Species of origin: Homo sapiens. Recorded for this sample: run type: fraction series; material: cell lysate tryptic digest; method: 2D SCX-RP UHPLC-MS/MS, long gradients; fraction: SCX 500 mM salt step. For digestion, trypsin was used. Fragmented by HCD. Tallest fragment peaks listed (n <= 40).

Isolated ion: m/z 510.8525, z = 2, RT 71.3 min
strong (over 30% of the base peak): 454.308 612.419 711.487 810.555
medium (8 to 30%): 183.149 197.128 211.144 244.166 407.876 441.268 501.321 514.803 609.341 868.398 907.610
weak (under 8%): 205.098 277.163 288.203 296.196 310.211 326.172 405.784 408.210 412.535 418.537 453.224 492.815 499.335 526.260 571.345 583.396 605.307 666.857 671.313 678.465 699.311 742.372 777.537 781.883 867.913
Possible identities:
- LPVVIRVPK (confidence 99%)
Modified residues: none | Molecular formula: C49H89N13O10 | Monoisotopic mass: 1019.6855 Da | Mass error: +4.8 ppm | Share of listed intensity explained: 69% | Cleavages seen: 7 of 8 | Source protein: Signal peptide peptidase-like 2A (SPPL2A, Q8TCT8) | Location: 383-391 | Taxon: Homo sapiens | Measured neutral mass: 1019.690 Da | Order not fixed by the main ion series: P8-K9
Annotated peaks: a2 (183.149); internal-PV (197.128); b2 (211.144); y2 (244.166); internal-PVV (296.196); b3 (310.211); y7^2+ (405.784); y8^2+ (454.308); y4 (499.335); y5 (612.419); b6 (678.465); y6 (711.487); b7 (777.537); y7 (810.555); y8 (907.610)